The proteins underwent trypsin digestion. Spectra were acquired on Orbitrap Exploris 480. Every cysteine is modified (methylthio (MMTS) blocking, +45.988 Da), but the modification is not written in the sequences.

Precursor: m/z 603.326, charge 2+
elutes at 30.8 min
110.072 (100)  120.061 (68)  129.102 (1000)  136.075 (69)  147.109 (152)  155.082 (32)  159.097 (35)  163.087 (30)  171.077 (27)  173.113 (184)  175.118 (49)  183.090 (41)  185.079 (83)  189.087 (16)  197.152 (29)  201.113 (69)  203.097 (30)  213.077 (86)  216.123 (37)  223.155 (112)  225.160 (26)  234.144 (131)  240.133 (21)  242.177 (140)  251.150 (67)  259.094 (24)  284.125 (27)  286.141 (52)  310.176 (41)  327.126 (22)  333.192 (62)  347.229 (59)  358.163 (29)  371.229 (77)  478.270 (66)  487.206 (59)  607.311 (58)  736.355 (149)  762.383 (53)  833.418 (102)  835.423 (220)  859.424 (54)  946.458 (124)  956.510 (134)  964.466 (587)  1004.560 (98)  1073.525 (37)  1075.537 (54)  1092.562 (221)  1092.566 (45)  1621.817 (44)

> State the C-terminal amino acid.
Lysine (K)

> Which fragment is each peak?
  234.14 y2+ +SK
  347.23 y3+ +L
  478.27 y4+ +M
  607.31 y5+ +E
  736.36 y6+ +E
  835.42 y7+ +V
  964.47 y8+ +E
  1092.56 y9+ +K
  371.23 b3+ +LKE
  859.42 b7+
  129.10 y1-H2O+
  946.46 y8-H2O+
  1075.54 y9-NH3+
  225.16 b2-NH3+
  358.16 internal EVE
  487.21 internal EVEE

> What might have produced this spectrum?
LKEVEEMLSK (0.99)

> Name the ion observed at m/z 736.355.
The ion y6+ accounts for m/z 736.355: the last 6 residues (EEMLSK), charge 1+.